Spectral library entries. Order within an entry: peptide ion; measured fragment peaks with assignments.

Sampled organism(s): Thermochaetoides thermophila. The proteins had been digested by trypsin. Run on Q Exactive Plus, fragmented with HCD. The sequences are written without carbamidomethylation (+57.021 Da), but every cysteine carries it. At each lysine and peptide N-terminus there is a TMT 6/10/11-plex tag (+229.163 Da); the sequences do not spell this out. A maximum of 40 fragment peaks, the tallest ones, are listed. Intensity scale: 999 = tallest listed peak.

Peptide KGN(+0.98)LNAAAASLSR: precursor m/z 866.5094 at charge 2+
<peaks>
1577.893(363)
1576.890(200)
1574.885(155)
1559.867(60)
1557.886(53) [b12]
1502.850(74)
1145.586(144) [y12]
1088.567(86) [y11]
1071.552(68)
1070.560(56) [y11-H2O]
1042.564(72)
973.540(999) [y10]
872.558(46) [b4]
860.458(54) [y9]
858.001(498) [parent-NH3²⁺]
857.502(239) [parent-H2O²⁺]
851.497(55)
848.999(50)
844.957(61)
836.495(47)
789.451(98)
788.949(73)
788.454(68)
779.453(62) [b12²⁺]
759.475(996) [b3]
679.396(94) [b10²⁺]
670.389(57) [b10-H2O²⁺]
662.458(160)
661.473(49)
644.448(73) [b2]
635.878(111) [b9²⁺]
600.361(72) [b8²⁺]
587.426(157) [b1]
564.842(60) [b7²⁺]
559.432(58) [a1]
380.241(68)
248.180(91)
230.169(291) [whole tag]
175.119(138) [y1]
173.471(75)
</peaks>
Confidence: confident